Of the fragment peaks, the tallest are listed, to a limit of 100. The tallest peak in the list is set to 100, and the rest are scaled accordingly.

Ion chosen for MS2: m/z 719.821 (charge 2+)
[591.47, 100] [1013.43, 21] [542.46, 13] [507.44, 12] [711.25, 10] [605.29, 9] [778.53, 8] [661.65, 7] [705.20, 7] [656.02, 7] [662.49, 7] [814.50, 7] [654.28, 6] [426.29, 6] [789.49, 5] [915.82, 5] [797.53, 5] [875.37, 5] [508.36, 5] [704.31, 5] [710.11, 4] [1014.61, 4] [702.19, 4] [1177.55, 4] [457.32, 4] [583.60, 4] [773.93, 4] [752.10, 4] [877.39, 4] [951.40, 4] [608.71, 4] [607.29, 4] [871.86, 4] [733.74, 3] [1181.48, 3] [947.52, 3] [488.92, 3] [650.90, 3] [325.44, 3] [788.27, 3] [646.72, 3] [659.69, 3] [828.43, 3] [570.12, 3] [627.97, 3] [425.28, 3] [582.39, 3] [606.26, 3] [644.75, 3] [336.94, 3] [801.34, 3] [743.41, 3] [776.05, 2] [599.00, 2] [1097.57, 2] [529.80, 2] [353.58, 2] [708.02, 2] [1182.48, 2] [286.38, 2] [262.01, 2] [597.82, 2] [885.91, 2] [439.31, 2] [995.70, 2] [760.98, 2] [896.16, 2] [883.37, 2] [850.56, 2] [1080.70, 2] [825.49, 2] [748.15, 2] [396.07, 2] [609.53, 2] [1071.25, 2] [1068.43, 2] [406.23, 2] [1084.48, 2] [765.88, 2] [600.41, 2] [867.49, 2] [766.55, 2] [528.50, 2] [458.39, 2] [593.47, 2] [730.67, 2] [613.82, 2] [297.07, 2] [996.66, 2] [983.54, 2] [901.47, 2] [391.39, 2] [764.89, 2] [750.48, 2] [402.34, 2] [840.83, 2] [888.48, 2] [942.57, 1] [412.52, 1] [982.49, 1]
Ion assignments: [(425.28, "y3 +YSR"), (1013.43, "y8"), (591.47, "y10(2+) +PA"), (426.29, "b5"), (1177.55, "b11"), (542.46, "y10-H3PO4(2+)"), (801.34, "b8-NH3"), (507.44, "y8(2+) or y4-NH3")]
Peptide call: GAEPAPQS(ph)PVYSR - 98%
Matched intensity: 36%
Bonds covered: 4 of 12
Order taken from the database: G1-E3, P4-A5, P6-V10, S12-R13

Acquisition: Sample conditions: organism: Chlamydomonas reinhardtii; material: cells; genotype: wild type; medium: photoautotrophic, nitrogen-deficient, air with 5% CO2. Enzyme used for proteolysis: trypsin. Instrument for these spectra: LTQ Orbitrap. Fragment tolerance: 0.5 m/z.